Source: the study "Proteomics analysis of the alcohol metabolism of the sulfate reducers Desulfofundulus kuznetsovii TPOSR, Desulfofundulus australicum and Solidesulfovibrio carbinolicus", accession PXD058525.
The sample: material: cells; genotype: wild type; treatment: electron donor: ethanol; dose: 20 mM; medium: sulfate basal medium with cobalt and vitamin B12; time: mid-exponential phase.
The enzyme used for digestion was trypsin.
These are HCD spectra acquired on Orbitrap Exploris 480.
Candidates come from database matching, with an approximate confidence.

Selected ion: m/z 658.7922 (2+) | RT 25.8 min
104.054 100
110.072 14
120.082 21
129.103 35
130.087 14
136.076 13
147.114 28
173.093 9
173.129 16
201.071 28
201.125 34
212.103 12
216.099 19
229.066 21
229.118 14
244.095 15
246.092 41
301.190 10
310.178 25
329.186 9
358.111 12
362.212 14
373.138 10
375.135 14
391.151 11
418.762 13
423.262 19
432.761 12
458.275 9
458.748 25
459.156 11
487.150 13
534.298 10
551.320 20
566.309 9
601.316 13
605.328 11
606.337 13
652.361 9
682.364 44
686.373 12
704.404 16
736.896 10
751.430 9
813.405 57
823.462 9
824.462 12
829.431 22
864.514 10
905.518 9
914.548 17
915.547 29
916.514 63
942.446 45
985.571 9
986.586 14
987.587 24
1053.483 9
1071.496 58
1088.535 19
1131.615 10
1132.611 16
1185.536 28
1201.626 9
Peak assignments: 147.11 [y1] | 310.18 [y2] | 423.26 [y3] | 551.32 [y4] | 682.36 [y5] | 813.41 [y6] | 942.45 [y7] | 1071.50 [y8] | 1185.54 [y9] | 246.09 [b2] | 375.14 [b3] | 129.10 [y1-H2O] | 130.09 [y1-NH3] | 534.30 [y4-NH3] | 1053.48 [y8-H2O] | 229.07 [b2-NH3] | 358.11 [b3-NH3] | 487.15 [b4-NH3] | 216.10 [NE-CO internal] | 244.10 [NE internal] | 373.14 [NEE internal] | 391.15 [MMQ internal] | 104.05 [immonium M] | 136.08 [immonium Y]
Best match: MNEEMMQLYK, probability 99%
Monoisotopic mass: 1315.5611 Da | Precursor error: +6.7 ppm | Explained intensity: 51% | Cleavages seen: 9 of 9 | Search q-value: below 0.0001 | Source protein: Membrane protein insertase YidC (yidC, A0A4V0YQM7) | Observed mass: 1315.570 Da | Order not shown by the fragments: none
Probably co-isolated: AGHKPLFLLGGATGLIGDPSGKDKER (4+), giving 751.43 [b7] | 864.51 [b8] | 1088.54 [y10] | 1201.63 [y11]